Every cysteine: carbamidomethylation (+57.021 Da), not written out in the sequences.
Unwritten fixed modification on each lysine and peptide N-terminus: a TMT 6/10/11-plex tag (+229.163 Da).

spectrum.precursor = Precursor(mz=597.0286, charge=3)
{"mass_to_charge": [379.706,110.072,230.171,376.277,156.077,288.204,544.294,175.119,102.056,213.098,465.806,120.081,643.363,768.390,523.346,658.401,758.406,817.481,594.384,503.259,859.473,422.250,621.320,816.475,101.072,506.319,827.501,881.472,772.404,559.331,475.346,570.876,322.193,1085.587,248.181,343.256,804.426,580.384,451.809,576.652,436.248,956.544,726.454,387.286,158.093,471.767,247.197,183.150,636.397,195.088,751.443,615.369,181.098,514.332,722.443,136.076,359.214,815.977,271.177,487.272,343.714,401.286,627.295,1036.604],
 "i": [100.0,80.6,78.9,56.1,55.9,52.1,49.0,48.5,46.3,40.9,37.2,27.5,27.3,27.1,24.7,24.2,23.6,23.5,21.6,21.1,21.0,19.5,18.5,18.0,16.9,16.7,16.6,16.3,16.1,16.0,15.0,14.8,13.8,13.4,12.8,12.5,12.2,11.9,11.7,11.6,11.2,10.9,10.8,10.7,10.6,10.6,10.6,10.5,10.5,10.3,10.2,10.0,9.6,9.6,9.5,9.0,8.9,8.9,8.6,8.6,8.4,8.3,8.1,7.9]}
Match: TKLEPIMTELR (firm)
Elemental formula: C74[13C]8H143N17[15N]2O22S; Calculated monoisotopic mass: 1788.0585 Da; Mass error: +3.1 ppm; Share of listed intensity explained: 25%; Order taken from the database: T1-L3, T8-E9
Peak assignments:
m/z 175.12: y(1)
m/z 288.20: y(2)
m/z 859.47: y(7)
m/z 401.29: b(3)++
m/z 465.81: b(4)++
m/z 514.33: b(5)++
m/z 570.88: b(6)++
m/z 636.40: b(7)++
m/z 751.44: b(9)++
m/z 158.09: y(1)-NH3
m/z 271.18: y(2)-NH3
m/z 102.06: imm. E
m/z 230.17: tag ion

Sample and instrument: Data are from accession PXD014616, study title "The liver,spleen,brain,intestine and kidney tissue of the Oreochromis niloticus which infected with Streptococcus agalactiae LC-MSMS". Species sampled: Oreochromis niloticus niloticus. The sample: fraction: 5. The digesting enzyme was trypsin. Measured on Q Exactive (HCD).